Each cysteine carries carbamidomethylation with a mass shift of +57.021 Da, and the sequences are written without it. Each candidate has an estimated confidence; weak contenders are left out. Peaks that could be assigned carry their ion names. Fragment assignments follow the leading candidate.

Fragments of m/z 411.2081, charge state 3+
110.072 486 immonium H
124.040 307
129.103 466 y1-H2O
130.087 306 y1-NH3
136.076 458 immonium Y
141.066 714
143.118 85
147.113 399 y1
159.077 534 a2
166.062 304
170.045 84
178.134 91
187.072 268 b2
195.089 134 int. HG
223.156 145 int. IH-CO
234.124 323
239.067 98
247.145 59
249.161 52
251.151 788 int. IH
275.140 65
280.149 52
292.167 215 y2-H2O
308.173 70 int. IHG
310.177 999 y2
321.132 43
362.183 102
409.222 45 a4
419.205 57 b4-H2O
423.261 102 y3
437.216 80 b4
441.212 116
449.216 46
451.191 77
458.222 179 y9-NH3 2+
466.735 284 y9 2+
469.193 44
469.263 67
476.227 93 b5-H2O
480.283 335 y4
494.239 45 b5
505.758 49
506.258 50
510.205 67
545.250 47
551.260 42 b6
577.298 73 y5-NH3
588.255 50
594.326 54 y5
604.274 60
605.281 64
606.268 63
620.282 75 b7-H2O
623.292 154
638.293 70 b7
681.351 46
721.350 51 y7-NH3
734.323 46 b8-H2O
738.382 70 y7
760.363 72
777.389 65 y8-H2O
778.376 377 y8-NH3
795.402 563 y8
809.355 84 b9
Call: GEIHGGSNGIYK, probability 0.99
Modified residues: none
Precursor mass error: +2.6 ppm
Intensity explained: 70%
From protein: Steryl-sulfatase (STS, P08842)
Residues: 354-365
Measured neutral mass: 1230.602 Da

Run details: The sample was obtained from Homo sapiens. The proteins underwent trypsin digestion. Fragmentation technique: HCD.